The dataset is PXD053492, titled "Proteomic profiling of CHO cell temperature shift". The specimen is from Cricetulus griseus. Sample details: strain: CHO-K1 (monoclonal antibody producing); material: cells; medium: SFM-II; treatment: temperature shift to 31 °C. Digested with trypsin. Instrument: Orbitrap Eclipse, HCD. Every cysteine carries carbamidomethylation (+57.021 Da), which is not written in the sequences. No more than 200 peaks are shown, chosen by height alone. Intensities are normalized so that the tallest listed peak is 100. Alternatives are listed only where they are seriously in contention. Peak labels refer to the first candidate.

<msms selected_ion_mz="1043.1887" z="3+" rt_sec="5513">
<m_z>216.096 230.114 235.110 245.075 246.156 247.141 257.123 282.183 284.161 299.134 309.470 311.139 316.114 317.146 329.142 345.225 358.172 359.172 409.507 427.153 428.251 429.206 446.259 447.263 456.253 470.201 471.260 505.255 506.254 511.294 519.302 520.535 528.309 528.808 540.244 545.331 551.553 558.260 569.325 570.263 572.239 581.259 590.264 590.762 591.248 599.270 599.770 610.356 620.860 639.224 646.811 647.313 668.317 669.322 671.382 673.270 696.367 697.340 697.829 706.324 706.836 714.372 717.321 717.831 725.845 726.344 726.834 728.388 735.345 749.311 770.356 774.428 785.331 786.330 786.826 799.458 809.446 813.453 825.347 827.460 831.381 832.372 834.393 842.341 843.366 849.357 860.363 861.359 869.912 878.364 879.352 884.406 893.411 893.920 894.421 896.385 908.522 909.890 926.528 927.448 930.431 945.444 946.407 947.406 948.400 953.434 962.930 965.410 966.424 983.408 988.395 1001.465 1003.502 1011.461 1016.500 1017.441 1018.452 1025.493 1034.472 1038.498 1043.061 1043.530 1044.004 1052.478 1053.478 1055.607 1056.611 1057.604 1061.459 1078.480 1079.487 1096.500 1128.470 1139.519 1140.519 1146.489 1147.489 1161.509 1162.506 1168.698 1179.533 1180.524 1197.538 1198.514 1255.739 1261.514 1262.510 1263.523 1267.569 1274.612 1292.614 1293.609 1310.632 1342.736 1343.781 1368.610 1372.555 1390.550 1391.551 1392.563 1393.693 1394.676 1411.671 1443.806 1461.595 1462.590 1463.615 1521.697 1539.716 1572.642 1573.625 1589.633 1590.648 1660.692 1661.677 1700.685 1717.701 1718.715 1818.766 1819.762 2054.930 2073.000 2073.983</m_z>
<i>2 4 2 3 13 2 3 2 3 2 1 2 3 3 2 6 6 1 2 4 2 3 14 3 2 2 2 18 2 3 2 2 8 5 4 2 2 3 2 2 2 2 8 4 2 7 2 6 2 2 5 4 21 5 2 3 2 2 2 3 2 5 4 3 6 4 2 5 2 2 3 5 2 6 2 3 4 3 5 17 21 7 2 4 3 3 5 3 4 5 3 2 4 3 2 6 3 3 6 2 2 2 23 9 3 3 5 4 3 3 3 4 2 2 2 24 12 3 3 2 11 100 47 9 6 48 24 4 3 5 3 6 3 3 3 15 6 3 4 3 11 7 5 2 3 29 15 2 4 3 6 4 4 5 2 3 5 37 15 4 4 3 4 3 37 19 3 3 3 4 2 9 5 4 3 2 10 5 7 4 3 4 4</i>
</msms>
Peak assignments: 1055.607 (y10), 1056.611 (y10 isotope), 446.259 (y4), 1052.478 (b10), 528.309 (y10^2+), 1053.478 (b10 isotope), 528.808 (y10^2+ isotope), 1342.736 (y13), 774.428 (y7), 842.341 (b8), 1267.569 (b12), 540.244 (b5), 893.411 (b17^2+), 427.153 (b4), 1034.472 (b10-H2O), 2054.930 (b20-H2O), 1168.698 (y11), 770.356 (b15-NH3^2+), 893.920 (b17^2+ isotope), 1443.806 (y14), 1139.519 (b11), 447.263 (y4 isotope), 1140.519 (b11 isotope), 1368.610 (b13), 1255.739 (y12), 726.834 (b14-NH3^2+), 894.421 (b17^2+ 2nd isotope), 428.251 (y4-H2O), 884.406 (b17-H2O^2+), 519.302 (y10-H2O^2+), 785.331 (b7), 735.345 (b14^2+), 545.331 (y5), 570.263 (b11^2+), 471.260 (y9-NH3^2+), 470.201 (b9^2+)
Sequences that fit:
1) DSSHLMNGPISQTTSQTSSIPALTQVPTTK	highly likely
Chemical formula: C131H219N37O49S
Calculated monoisotopic mass: 3126.5503 Da
Explained intensity: 17%
Backbone bonds with an ion: 18 of 29